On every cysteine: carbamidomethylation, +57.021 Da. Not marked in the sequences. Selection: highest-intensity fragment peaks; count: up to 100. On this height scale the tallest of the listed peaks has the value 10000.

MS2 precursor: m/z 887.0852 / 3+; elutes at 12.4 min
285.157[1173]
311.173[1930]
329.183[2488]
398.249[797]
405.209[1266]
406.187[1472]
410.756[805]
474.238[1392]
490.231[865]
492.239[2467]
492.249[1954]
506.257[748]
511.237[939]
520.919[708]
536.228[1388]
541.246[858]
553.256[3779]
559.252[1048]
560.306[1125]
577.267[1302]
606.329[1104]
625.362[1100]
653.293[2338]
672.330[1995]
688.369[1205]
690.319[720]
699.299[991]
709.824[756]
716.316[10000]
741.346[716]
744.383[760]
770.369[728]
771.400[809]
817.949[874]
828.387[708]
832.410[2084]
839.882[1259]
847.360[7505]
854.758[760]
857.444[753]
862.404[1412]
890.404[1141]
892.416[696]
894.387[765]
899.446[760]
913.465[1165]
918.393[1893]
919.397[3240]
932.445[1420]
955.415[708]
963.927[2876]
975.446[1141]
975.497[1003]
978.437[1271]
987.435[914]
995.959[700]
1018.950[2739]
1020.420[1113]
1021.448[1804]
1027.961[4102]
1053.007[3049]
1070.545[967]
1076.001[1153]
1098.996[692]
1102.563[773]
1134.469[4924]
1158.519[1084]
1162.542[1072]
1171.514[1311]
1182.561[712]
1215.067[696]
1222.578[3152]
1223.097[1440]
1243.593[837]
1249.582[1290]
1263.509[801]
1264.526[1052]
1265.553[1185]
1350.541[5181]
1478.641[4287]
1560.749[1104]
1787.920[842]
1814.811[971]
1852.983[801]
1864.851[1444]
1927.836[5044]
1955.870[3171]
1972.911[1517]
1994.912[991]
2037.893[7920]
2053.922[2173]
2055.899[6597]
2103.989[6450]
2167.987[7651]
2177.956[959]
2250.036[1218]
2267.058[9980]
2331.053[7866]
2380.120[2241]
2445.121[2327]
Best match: NTLYLQM[Dioxidation]SSLKSEDTALYYCAR
Reliability: 0.35
Observed mass: 2658.234 Da
Marked peaks: y17-NH3 2037.893; y19 2331.053; y18 2167.987; y17 2+ 1027.961; y20 2+ 1222.578; y16 2+ 963.927; y17-H2O 2+ 1018.950; b3 329.183; b4 492.249; b3-H2O 311.173; y3 406.187; b4-H2O 474.238; y18-NH3 2+ 1076.001; y6-NH3 828.387; y16-NH3 2+ 955.415

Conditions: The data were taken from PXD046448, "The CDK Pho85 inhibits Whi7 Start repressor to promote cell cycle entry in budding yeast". Organism: Saccharomyces cerevisiae. Recorded for this sample: genotype: wild type. The digestion used trypsin.